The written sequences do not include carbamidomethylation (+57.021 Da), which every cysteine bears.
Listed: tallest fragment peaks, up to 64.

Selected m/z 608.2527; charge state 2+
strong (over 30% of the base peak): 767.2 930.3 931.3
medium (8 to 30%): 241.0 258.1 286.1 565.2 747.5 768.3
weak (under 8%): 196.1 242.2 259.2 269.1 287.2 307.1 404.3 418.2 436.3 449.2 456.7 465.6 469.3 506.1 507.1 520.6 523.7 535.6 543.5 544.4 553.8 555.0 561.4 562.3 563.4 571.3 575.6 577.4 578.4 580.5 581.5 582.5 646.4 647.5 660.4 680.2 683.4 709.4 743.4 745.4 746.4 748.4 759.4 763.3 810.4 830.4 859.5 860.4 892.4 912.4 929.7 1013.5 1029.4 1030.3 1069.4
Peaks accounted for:
| m/z | ion |
|---|---|
| 258.1 | a2 |
| 286.1 | b2 |
| 307.1 | y2 |
| 436.3 | y3 |
| 449.2 | b3 |
| 565.2 | y4 |
| 680.2 | y5 |
| 767.2 | y6 |
| 768.3 | y6 M+1 |
| 912.4 | y7-H2O |
| 930.3 | y7 |
| 931.3 | y7 M+1 |
| 1029.4 | y8 |
| 1030.3 | y8 M+1 |
| 1069.4 | b8 |
Shortlist:
1) WVYSDEECK 99%
Mods: only the fixed ones; Backbone bonds with an ion: 8 of 8; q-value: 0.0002; Observed mass: 1214.491 Da

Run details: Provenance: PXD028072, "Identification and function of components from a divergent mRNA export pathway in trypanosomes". Species sampled: Trypanosoma cruzi Dm28c. Recorded for this sample: strain: Dm28c; genotype: wild type. Enzyme used for proteolysis: trypsin. Data were collected on LTQ Orbitrap XL ETD. Fragment masses are of low resolution, good to about 0.5 m/z.